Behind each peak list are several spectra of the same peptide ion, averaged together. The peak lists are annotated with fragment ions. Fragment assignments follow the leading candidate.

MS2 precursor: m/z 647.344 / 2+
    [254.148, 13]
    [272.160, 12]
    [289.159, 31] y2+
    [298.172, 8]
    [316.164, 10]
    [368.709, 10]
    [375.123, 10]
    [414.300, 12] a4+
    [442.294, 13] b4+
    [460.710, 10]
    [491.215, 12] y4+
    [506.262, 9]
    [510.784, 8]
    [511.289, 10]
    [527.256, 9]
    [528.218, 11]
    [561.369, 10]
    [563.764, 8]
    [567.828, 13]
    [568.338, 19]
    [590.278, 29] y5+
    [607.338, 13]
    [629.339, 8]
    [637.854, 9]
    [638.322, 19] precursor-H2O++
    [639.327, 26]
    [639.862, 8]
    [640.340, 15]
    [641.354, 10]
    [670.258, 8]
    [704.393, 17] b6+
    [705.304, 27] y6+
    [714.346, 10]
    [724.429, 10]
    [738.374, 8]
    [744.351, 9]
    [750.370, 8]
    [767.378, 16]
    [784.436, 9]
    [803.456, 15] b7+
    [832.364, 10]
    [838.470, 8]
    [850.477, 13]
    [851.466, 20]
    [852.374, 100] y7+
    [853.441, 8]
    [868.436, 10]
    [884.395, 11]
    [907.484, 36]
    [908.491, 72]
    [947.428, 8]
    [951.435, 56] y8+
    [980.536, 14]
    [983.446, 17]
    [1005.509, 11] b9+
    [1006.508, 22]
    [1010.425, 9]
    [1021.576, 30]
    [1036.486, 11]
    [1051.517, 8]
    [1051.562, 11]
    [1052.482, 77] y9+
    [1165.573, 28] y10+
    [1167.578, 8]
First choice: KLTVFDVSDNR
Certainty: near certain
Competing matches: n/a
Chemical formula: C56H92N16O19; Bonds covered: 8 of 10

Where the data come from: The sample was taken from Zea mays. The data were collected using CID fragmentation.